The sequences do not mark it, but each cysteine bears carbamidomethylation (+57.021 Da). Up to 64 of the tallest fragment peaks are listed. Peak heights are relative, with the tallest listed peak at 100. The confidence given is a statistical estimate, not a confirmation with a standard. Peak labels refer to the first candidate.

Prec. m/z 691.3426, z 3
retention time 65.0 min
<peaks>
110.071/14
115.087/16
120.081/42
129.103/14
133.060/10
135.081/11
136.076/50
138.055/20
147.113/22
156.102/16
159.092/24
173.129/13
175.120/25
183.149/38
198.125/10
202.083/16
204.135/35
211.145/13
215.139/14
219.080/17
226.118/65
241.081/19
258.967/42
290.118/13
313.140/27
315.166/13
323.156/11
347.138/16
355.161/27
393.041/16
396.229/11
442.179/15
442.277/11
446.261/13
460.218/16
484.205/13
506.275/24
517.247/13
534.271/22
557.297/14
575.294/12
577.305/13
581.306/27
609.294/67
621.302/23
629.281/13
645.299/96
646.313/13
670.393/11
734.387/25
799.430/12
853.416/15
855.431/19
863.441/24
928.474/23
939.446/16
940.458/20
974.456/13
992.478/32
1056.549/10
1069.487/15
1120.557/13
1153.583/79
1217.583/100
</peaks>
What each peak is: 175.120 -> y1+ +R; 506.275 -> y4+ +AM(ox)I; 621.302 -> y5+ +D; 734.387 -> y6+ +L; 863.441 -> y7+ +E; 992.478 -> y8+ +E; 1217.583 -> y10+ +PQ; 609.294 -> y10++; 219.080 -> b2+ +AM(ox); 290.118 -> b3+ +A; 347.138 -> b4+ +G; 460.218 -> b5+ +L; 517.247 -> b6+ +G; 645.299 -> b7+ +Q; 855.431 -> b9+ +PL; 442.277 -> y4-CH4SO+; 670.393 -> y6-CH4SO+; 799.430 -> y7-CH4SO+; 928.474 -> y8-CH4SO+; 974.456 -> y8-H2O+; 1153.583 -> y10-CH4SO+; 226.118 -> b3-CH4SO+; 581.306 -> b7-CH4SO+; 355.161 -> PQE internal; 484.205 -> PQEE internal
Shortlist:
- AM(ox)AGLGQPLPQEELDAM(ox)IR | very strong, 99%
Modifications: oxidation on M2 and oxidation on M17
Molecular formula: C87H146N24O30S2
Theoretical neutral mass: 2071.0078 Da
Precursor mass error: -0.9 ppm
Share of listed intensity explained: 52%
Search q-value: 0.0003
Species: Homo sapiens

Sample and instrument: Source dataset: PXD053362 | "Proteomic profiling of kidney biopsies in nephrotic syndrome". In terms of species, the sample is from Homo sapiens. Recorded for this sample: material: laser-microdissected kidney biopsy tissue (FFPE); clinical group: idiopathic nephrotic syndrome. The peptides result from digestion with trypsin. Spectra were recorded on Orbitrap Exploris 480 using HCD fragmentation.